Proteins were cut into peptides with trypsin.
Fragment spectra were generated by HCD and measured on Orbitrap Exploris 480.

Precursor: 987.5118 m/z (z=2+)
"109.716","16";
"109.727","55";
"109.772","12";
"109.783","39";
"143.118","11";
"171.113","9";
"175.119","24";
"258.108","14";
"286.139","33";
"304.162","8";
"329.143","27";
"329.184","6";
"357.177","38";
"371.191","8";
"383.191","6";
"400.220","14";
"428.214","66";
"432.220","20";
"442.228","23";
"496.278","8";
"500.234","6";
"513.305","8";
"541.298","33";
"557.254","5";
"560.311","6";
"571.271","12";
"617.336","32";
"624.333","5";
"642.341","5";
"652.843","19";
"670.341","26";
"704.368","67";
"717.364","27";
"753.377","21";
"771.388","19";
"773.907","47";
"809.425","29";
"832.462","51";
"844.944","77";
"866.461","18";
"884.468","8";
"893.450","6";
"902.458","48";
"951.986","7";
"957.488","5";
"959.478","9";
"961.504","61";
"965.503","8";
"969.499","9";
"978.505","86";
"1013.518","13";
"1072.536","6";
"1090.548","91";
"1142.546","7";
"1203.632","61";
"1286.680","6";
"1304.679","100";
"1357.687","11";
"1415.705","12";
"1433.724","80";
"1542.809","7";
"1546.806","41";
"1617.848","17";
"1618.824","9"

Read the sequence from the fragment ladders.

The precursor ion at m/z 987.5118 carries charge 2+, so its neutral mass is 1973.009 Da.

The y series is read from the C-terminus and starts from water plus a proton (19.018):
y1 175.119: +156.101 = R
y2 304.162: +129.043 = E
y3 432.220: +128.058 = Q
y4 560.311: +128.091 = K
y5 617.336: +57.025 = G
y6 704.368: +87.032 = S
y7 832.462: +128.094 = K
y8 961.504: +129.042 = E
y9 1090.548: +129.044 = E
y10 1203.632: +113.084 = L/I
y11 1304.679: +101.047 = T
y12 1433.724: +129.045 = E
y13 1546.806: +113.082 = L/I
y14 1617.848: +71.042 = A
Delta mass, final y ion to intact peptide (MH+): 356.17 = a gap, not read here

b ladder from the N-terminus, baseline proton = 1.007:
b2 171.113: +170.106 = tentatively A + V, or G + L/I, order unknown
b3 286.139: +115.026 = D
b4 357.177: +71.038 = A
b5 428.214: +71.037 = A
b6 541.298: +113.084 = L/I
b7 670.341: +129.043 = E
b8 771.388: +101.047 = T
b9 884.468: +113.080 = L/I
b10 1013.518: +129.050 = E
b(n) 1357.687: +344.169 = a gap, not read here
b(n) 1542.809: +185.122 = tentatively G + K, order unknown
End of the b ladder to MH+ - H2O: 413.20 = a gap, not read here

Putting the steps together: <170.106>DAALETLEEKSGKQER. This is not a full sequence. Each L may be isoleucine.

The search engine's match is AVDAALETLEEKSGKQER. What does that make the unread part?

AV accounts for the 170.106 gap (calc. 170.106).
The peptide's calculated mass is 1973.007 Da.

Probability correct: 0.99
Marked peaks:
| m/z | ion |
|---|---|
| 1304.679 | y11 |
| 1090.548 | y9 |
| 978.505 | parent-18^2+ |
| 1433.724 | y12 |
| 844.944 | y15^2+ |
| 704.368 | y6 |
| 428.214 | b5 |
| 961.504 | y8 |
| 1203.632 | y10 |
| 832.462 | y7 |
| 902.458 | y16^2+ |
| 773.907 | y13^2+ |
| 1546.806 | y13 |
| 357.177 | b4 |
| 541.298 | b6 |
| 286.139 | b3 |
| 617.336 | y5 |
| 809.425 | y14^2+ |
| 717.364 | y12^2+ |
| 670.341 | b7 |
| 175.119 | y1 |
| 753.377 | b8-18 |
| 432.220 | y3 |
| 652.843 | y11^2+ |
| 771.388 | b8 |
| 866.461 | b9-18 |
| 1617.848 | y14 |
| 258.108 | int QE |
| 400.220 | a5 |
| 1013.518 | b10 |
| 1415.705 | y12-18 |
| 1357.687 | b13 |
| 143.118 | a2 |
| 171.113 | b2 |
| 884.468 | b9 |
| 371.191 | int DAAL |
| 304.162 | y2 |
| 513.305 | a6 |
| 951.986 | y17^2+ |
| 1542.809 | b15 |
| 1286.680 | y11-18 |
| 560.311 | y4 |
| 893.450 | y16-18^2+ |
| 1072.536 | y9-18 |
| 329.184 | a4 |
| 642.341 | a7 |